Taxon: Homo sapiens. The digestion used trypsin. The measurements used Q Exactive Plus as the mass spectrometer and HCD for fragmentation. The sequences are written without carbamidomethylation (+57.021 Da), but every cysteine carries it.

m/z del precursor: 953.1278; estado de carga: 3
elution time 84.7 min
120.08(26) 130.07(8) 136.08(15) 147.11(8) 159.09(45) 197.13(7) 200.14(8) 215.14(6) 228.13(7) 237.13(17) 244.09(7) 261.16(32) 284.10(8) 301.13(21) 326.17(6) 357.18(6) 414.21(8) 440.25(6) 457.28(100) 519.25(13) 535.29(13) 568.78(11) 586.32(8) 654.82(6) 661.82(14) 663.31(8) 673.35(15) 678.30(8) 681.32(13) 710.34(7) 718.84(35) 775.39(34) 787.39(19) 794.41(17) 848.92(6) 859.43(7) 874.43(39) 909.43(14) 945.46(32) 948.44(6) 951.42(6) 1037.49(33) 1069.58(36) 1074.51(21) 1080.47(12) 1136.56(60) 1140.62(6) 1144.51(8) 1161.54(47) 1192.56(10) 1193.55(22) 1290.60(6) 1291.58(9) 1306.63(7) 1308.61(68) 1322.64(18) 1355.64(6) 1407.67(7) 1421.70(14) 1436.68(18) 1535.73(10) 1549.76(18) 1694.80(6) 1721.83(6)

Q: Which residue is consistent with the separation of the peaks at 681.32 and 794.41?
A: They sit 113.09 apart, and that matches leucine or isoleucine (L/I) (residue mass 113.08).

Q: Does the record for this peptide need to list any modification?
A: Yes. To report: deamidation on N3.

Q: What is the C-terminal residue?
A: Lysine, K.

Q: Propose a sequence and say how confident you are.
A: VHN(deam)ESILDQVWNIFSEASNSEPVNK (fairly high)

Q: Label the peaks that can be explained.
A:
147.11	y1
261.16	y2
457.28	y4
586.32	y5
673.35	y6
787.39	y7
874.43	y8
945.46	y9
1074.51	y10
1161.54	y11
1308.61	y12
1421.70	y13
1535.73	y14
1721.83	y15
237.13	b2
681.32	b6
794.41	b7
909.43	b8
1037.49	b9
519.25	b9 2+
1136.56	b10
568.78	b10 2+
1322.64	b11
661.82	b11 2+
1436.68	b12
718.84	b12 2+
1549.76	b13
775.39	b13 2+
848.92	b14 2+
440.25	y4-NH3
1144.51	y11-NH3
1290.60	y12-H2O
1291.58	y12-NH3
663.31	b6-H2O
948.44	b16-NH3 2+
197.13	int. PV
200.14	int. QV-CO
228.13	int. QV
244.09	int. DQ
301.13	int. WN
326.17	int. EPV
357.18	int. LDQ
414.21	int. QVW
120.08	Imm-F
159.09	Imm-W